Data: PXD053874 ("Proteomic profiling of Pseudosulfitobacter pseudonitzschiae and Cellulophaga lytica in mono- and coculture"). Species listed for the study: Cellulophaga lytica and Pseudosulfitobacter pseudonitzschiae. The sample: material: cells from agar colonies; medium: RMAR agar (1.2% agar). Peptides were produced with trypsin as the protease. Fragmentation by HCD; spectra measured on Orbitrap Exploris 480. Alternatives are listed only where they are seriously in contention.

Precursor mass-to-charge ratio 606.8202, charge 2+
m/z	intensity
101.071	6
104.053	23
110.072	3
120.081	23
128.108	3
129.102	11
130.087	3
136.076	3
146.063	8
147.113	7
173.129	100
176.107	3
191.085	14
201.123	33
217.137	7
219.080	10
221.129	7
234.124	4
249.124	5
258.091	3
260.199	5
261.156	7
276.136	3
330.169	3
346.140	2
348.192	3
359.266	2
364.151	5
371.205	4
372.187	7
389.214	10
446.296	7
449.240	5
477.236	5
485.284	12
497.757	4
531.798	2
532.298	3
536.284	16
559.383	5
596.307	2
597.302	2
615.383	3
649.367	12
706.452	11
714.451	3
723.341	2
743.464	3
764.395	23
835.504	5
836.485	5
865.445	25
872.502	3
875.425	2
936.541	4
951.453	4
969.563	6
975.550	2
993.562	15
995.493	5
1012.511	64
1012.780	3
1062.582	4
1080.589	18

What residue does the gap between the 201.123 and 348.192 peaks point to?
The spacing comes out at 147.069. That corresponds to phenylalanine (F), residue mass 147.068.

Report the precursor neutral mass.
Computed: 1211.626 Da. Method: (m/z − 1.00728) × 2.

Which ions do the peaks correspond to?
147.113  y1 +K
261.156  y2 +N
389.214  y3 +Q
536.284  y4 +F
649.367  y5 +L
764.395  y6 +D
865.445  y7 +T
1012.511  y8 +F
201.123  b2 +TV
348.192  b3 +F
449.240  b4 +T
129.102  y1-H2O
130.087  y1-NH3
371.205  y3-H2O
372.187  y3-NH3
995.493  y8-NH3
497.757  y8-H2O++
173.129  a2
221.129  FT-CO internal
249.124  FT internal
276.136  FQ internal
346.140  FTD-H2O internal
364.151  FTD internal
477.236  FTDL internal
101.071  Imm-Q
120.081  Imm-F

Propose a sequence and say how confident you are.
1. TVFTDLFQNK (confident, 99%)

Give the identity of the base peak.
Identity of m/z 173.129: a2 - the first 2 residues (TV), charge 1+, minus CO.

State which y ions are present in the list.
y1, y2, y3, y4, y5, y6, y7 and y8.

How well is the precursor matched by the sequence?
Error in ppm: +5.9 (calculated m/z 606.8166).

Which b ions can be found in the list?
b2, b3 and b4.